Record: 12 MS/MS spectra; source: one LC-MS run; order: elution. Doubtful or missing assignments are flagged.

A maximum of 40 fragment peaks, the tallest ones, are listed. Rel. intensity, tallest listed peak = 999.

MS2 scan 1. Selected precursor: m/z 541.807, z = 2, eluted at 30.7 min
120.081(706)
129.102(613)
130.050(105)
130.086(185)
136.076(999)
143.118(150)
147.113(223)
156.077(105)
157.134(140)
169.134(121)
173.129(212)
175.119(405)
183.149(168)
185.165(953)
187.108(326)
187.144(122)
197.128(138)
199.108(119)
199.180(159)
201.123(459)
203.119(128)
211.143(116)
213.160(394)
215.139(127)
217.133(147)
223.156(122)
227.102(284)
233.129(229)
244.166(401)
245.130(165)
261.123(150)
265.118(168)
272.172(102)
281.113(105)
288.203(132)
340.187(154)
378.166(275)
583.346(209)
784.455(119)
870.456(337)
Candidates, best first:
1. VLASEPEIPK	75%
Fragment annotation:
- 129.102: y1-H2O
- 130.086: y1-NH3
- 147.113: y1
- 185.165: a2
- 213.160: b2
- 244.166: y2
- 340.187: int(PEI)
- 583.346: y5
- 870.456: y8

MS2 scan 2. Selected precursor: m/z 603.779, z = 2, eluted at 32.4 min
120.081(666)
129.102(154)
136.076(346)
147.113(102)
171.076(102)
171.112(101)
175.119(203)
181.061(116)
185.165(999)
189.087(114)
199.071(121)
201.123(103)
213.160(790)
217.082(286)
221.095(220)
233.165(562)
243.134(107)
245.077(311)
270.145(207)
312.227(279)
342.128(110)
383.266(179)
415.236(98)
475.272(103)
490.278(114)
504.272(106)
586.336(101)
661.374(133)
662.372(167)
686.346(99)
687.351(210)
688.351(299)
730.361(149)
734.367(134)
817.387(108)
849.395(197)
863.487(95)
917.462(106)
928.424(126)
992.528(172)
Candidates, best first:
1. DELDETLSER	90%
Fragment annotation:
- 175.119: y1
- 217.082: a2
- 245.077: b2
- 504.272: y4
- 734.367: y6
- 849.395: y7

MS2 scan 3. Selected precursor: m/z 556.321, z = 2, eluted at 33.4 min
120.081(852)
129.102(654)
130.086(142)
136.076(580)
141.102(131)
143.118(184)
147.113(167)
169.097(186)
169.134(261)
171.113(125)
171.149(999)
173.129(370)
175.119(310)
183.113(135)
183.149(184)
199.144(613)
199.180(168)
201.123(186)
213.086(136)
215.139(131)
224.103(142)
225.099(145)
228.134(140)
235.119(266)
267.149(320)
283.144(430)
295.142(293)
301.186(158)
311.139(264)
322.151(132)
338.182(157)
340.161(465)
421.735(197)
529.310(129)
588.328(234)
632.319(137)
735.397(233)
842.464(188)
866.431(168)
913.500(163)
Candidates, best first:
1. VVAPLKLDQE	45%
Fragment annotation:
- 171.149: a2
- 199.144: b2
- 421.735: y7²⁺
- 632.319: y5
- 842.464: y7
- 913.500: y8

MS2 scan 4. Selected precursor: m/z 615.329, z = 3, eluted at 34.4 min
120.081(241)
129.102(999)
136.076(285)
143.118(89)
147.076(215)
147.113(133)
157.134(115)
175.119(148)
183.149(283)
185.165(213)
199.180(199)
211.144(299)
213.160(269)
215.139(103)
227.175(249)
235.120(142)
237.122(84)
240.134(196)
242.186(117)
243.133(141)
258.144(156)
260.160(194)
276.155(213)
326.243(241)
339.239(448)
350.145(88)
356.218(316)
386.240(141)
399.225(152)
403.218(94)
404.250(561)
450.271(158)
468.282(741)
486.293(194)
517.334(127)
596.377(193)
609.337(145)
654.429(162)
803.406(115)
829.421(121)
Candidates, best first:
1. HPAVPETAVIGYPHDIK	80%
Fragment annotation:
- 129.102: y1-H2O
- 136.076: imm. Y
- 147.113: y1
- 235.120: b2
- 242.186: y2-H2O
- 609.337: y5
- 803.406: b8
- 829.421: y7

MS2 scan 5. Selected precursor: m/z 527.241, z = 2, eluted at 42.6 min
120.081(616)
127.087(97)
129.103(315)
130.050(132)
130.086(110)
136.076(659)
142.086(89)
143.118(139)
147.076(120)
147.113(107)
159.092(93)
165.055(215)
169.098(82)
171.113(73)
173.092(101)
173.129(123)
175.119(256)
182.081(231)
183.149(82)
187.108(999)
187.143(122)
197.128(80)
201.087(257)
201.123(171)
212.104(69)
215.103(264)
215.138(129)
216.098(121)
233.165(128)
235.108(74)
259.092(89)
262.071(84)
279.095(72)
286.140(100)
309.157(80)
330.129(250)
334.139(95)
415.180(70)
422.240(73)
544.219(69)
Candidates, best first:
1. DVAEEITNY	75%
Fragment annotation:
- 136.076: imm. Y
- 182.081: y1
- 187.108: a2
- 215.103: b2
- 279.095: y2-NH3
- 286.140: b3
- 330.129: int(AEE)
- 415.180: b4
- 544.219: b5

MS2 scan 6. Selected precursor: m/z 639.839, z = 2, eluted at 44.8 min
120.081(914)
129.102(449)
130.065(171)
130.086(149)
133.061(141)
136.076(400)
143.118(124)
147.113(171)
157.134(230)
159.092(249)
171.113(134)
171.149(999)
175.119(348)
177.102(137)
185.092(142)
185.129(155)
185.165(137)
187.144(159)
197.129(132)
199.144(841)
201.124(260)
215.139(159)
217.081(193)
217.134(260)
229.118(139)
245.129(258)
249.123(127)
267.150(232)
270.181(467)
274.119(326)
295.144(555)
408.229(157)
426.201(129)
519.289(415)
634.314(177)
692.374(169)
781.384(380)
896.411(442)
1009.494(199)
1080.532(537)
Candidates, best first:
1. VVALDFDSVTGR	99%
Fragment annotation:
- 120.081: imm. F
- 143.118: int(VA-CO)
- 157.134: int(AL-CO)
- 171.113: int(VA)
- 171.149: a2
- 175.119: y1
- 185.129: int(AL)
- 199.144: b2
- 201.124: int(VT)
- 229.118: int(LD)
- 270.181: b3
- 519.289: y5
- 634.314: y6
- 781.384: y7
- 896.411: y8
- 1009.494: y9
- 1080.532: y10

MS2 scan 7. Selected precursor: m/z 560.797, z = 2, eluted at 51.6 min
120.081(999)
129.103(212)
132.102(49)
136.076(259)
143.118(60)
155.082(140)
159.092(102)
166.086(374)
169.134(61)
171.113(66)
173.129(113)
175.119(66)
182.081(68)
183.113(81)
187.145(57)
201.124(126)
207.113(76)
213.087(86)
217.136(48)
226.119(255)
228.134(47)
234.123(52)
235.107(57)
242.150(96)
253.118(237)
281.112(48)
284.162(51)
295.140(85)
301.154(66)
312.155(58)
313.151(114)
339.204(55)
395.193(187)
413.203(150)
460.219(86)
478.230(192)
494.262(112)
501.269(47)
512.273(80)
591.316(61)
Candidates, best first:
1. ETVTVLPGASF	90%
Fragment annotation:
- 120.081: imm. F
- 155.082: int(PG)
- 166.086: y1
- 173.129: int(TV-CO)
- 183.113: int(TV-H2O)
- 201.124: int(TV)
- 213.087: b2-H2O
- 226.119: int(PGA)
- 235.107: y2-H2O
- 253.118: y2
- 312.155: b3-H2O
- 313.151: int(PGAS)
- 339.204: int(LPGA)
- 413.203: b4-H2O
- 460.219: y5-H2O
- 478.230: y5
- 512.273: b5-H2O
- 591.316: y6

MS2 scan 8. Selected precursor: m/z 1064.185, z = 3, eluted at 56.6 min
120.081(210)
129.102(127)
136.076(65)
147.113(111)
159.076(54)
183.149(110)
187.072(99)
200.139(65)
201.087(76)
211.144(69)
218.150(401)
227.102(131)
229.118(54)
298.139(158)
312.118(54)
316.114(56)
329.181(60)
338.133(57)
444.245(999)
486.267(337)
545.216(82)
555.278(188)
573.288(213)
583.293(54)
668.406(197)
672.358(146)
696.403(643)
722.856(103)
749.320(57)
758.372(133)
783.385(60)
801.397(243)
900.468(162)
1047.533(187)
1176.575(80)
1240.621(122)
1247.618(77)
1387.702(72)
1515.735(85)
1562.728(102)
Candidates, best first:
1. RSLEPLPSSGTDFGALGEEAEFVEVEPEAK	99%
Fragment annotation:
- 120.081: imm. F
- 129.102: y1-H2O
- 147.113: y1
- 159.076: int(GT)
- 183.149: int(PL-CO)
- 187.072: int(GE)
- 200.139: y2-H2O
- 201.087: int(EA)
- 211.144: int(PL)
- 218.150: y2
- 227.102: int(EP)
- 229.118: int(VE)
- 298.139: int(PEA)
- 316.114: int(GEE)
- 329.181: y3-H2O
- 444.245: y4
- 486.267: b4
- 555.278: y5-H2O
- 573.288: y5
- 668.406: a6
- 672.358: y6
- 696.403: b6
- 722.856: b14²⁺
- 758.372: b15²⁺
- 783.385: y7-H2O
- 801.397: y7
- 900.468: y8
- 1047.533: y9
- 1176.575: y10
- 1240.621: b12
- 1247.618: y11
- 1387.702: b13
- 1515.735: b15
- 1562.728: y14

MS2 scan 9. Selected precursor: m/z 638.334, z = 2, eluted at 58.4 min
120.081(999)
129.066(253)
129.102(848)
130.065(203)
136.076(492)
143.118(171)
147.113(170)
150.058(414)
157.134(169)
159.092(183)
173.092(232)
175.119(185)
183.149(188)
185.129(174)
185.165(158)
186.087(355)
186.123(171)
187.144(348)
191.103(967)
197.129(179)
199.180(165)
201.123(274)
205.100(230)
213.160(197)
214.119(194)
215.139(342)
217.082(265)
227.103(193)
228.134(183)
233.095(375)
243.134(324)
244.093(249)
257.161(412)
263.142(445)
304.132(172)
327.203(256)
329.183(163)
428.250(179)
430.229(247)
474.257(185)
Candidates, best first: unassigned

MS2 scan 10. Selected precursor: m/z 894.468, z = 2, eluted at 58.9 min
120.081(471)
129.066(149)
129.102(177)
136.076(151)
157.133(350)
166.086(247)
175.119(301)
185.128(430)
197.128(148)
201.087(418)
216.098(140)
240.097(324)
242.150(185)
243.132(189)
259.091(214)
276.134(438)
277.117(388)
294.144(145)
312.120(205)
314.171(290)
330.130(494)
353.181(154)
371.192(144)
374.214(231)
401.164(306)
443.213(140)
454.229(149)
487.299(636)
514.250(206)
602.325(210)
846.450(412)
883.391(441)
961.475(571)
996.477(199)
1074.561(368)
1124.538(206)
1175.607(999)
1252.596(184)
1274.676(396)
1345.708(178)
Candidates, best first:
1. LAEEAVTLDMLDLGAAR	99%
Fragment annotation:
- 129.066: int(GA)
- 157.133: a2
- 175.119: y1
- 185.128: b2
- 201.087: int(AE)
- 242.150: int(LGA)
- 259.091: int(EE)
- 312.120: int(AEE-H2O)
- 314.171: b3
- 330.130: int(AEE)
- 374.214: y4
- 401.164: int(AEEA)
- 443.213: b4
- 487.299: y5
- 514.250: b5
- 602.325: y6
- 846.450: y8
- 961.475: y9
- 1074.561: y10
- 1175.607: y11
- 1274.676: y12
- 1345.708: y13

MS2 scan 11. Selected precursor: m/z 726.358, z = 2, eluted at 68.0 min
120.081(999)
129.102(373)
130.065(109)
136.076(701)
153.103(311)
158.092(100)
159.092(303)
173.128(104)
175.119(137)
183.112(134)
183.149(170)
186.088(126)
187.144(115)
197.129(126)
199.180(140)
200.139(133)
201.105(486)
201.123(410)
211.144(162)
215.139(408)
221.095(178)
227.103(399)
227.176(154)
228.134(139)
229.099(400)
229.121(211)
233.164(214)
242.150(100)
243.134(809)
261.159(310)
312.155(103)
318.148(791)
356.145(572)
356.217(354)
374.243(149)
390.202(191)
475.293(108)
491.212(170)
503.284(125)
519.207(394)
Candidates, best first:
1. LELFLPEEYPMA	45%
Fragment annotation:
- 120.081: imm. F
- 136.076: imm. Y
- 215.139: a2
- 221.095: y2
- 243.134: b2
- 318.148: y3
- 356.145: int(PEE)
- 356.217: b3
- 374.243: int(LFL)
- 390.202: int(ELF)
- 475.293: a4
- 503.284: b4
- 519.207: int(PEEY)

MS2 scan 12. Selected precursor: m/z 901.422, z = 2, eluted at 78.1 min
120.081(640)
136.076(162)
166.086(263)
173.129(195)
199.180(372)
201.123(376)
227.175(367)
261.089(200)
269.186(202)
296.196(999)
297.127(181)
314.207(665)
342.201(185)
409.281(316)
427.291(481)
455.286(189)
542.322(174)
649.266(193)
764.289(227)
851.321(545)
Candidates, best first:
1. ISLLLDPGSFMESDMF	90%
Fragment annotation:
- 120.081: imm. F
- 166.086: y1
- 173.129: a2
- 199.180: int(LL-CO)
- 201.123: b2
- 227.175: int(LL)
- 261.089: int(ME)
- 296.196: b3-H2O
- 297.127: y2
- 314.207: b3
- 342.201: int(LLD)
- 409.281: b4-H2O
- 427.291: b4
- 455.286: int(LLLD)
- 649.266: int(PGSFME)

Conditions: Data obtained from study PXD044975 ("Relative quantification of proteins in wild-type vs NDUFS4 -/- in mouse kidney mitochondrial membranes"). Sample source (organism): Mus musculus. The sample: material: kidney mitochondrial membranes; genotype: Ndufs4 knockout (-/-); health: Leigh syndrome model; time: age 4-5 weeks. Proteolytic enzyme: trypsin. Note that the data were acquired on Q Exactive HF with HCD fragmentation.